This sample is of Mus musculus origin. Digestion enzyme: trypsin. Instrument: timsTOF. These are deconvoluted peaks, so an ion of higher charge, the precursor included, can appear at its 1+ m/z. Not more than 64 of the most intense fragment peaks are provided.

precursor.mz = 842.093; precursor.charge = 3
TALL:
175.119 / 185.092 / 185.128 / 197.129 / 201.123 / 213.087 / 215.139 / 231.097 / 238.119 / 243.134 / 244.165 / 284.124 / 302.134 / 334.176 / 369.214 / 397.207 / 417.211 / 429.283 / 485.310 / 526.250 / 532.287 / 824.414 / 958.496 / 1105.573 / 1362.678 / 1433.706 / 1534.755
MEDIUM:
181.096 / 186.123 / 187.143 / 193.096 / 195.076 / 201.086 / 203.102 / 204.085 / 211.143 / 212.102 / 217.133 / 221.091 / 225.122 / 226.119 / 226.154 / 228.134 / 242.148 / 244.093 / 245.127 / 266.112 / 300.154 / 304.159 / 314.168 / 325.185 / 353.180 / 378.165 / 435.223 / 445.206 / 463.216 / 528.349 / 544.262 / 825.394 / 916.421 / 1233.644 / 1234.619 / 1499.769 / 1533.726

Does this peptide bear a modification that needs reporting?
Yes, specifically carbamidomethylation on K19.

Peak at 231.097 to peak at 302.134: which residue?
A gap of 71.037 fits alanine (A), residue mass 71.037.

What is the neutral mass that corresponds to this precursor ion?
2523.257 Da = 3 × (m/z − 1.00728).

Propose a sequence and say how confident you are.
ETAIELGYLTAEQFDEWVK[Carbamidomethyl]PK [90%]

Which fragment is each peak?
{"244.165": "y2 +PK", "429.283": "y3 +K[Carbamidomethyl]", "528.349": "y4 +V", "958.496": "y7 +DEW", "1105.573": "y8 +F", "1233.644": "y9 +Q", "1362.678": "y10 +E", "1433.706": "y11 +A", "1534.755": "y12 +T", "824.414": "y13++ +L", "231.097": "b2 +ET", "302.134": "b3 +A", "544.262": "b5 +IE", "226.154": "y2-H2O", "213.087": "b2-H2O", "284.124": "b3-H2O", "397.207": "b4-H2O", "526.250": "b5-H2O", "203.102": "a2", "185.128": "internal-AI", "187.143": "internal-LT-CO", "193.096": "internal-GY-CO", "197.129": "internal-LT-H2O", "201.086": "internal-AE", "215.139": "internal-LT", "221.091": "internal-GY", "225.122": "internal-IE-H2O", "243.134": "internal-IE", "300.154": "internal-ELG", "334.176": "internal-LGY", "435.223": "internal-GYLT", "463.216": "internal-ELGY"}

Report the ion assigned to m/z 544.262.
The signal at m/z 544.262 corresponds to b5, namely the first 5 residues (ETAIE), charge 1+.

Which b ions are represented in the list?
b2, b3 and b5.

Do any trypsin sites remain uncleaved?
The peptide contains none.